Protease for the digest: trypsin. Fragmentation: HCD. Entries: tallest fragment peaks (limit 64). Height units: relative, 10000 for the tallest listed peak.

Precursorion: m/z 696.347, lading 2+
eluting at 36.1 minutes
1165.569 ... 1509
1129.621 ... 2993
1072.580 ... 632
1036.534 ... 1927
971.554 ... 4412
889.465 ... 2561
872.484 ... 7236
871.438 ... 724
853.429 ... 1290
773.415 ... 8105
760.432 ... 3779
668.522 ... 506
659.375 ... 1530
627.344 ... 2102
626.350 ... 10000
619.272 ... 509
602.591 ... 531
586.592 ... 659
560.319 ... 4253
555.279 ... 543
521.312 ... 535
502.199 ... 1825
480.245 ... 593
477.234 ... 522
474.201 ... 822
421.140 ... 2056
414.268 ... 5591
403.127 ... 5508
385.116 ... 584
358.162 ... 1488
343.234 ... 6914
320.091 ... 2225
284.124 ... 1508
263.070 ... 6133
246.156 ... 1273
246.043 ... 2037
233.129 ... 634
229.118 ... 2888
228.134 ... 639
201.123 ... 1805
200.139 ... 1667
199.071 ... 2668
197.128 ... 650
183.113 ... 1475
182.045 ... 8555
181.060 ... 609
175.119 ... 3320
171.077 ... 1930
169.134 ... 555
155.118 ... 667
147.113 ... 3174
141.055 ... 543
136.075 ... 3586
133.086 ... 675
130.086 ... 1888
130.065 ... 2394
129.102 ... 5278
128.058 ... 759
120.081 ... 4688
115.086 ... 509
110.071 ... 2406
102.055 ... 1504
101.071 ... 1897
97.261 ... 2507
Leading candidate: DM(+15.99)GTVVFPDAPVK
Match confidence: high
Other possibilities: n/a
Formula: C62H98N14O20S
Theoretical neutral mass: 1390.6803 Da
Measured neutral mass: 1390.679 Da
Order not fixed by the main ion series: D1-M2, P8-D9, P11-V12
Marked peaks: 120.08 imm F | 129.10 y1-H2O | 130.09 y1-NH3 | 147.11 y1 | 169.13 internal PV-CO | 183.11 internal TV-H2O | 197.13 internal PV | 199.07 b2-CH4SO | 201.12 internal TV | 263.07 b2 | 284.12 internal PDA | 320.09 b3 | 343.23 y3 | 403.13 b4-H2O | 414.27 y4 | 421.14 b4 | 480.25 internal PDAPV | 502.20 b5-H2O | 555.28 b6-CH4SO | 619.27 b6 | 626.35 y6 | 773.42 y7 | 872.48 y8 | 971.55 y9 | 1129.62 y11